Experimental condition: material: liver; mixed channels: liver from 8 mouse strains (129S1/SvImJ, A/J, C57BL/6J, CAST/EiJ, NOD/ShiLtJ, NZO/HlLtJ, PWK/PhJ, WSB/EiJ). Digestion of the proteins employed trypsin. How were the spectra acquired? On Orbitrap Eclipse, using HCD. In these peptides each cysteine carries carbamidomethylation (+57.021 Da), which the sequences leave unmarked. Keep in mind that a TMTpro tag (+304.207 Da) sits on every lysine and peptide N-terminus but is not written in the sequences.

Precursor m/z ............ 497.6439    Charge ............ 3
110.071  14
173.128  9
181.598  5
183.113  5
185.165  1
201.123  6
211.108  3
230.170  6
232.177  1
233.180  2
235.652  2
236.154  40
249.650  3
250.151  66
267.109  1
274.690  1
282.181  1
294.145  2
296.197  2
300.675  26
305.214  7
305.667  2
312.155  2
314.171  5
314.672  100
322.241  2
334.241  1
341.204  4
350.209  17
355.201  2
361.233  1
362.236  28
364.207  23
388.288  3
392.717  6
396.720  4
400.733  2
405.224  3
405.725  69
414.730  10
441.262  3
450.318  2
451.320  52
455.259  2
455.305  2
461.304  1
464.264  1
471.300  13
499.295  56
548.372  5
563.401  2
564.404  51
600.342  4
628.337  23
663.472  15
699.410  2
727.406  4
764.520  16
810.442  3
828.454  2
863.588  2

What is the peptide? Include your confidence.
GHEVTVLK
Probability: 99%

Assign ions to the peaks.
- 314.672: b3²⁺
- 405.725: b5-H2O²⁺
- 250.151: b2²⁺
- 499.295: b2
- 451.320: y1
- 564.404: y2
- 362.236: b1
- 364.207: b4²⁺
- 628.337: b3
- 764.520: y4
- 663.472: y3
- 110.071: H immonium
- 471.300: a2
- 414.730: b5²⁺
- 173.128: int VT-CO
- 305.214: intact tag
- 201.123: int VT
- 183.113: int VT-H2O
- 600.342: a3
- 727.406: b4
- 810.442: b5-H2O
- 863.588: y5
- 828.454: b5
- 305.667: b3-H2O²⁺
- 455.259: b6-H2O²⁺
- 355.201: b4-H2O²⁺
- 699.410: a4
- 267.109: int HE
- 334.241: a1
- 464.264: b6²⁺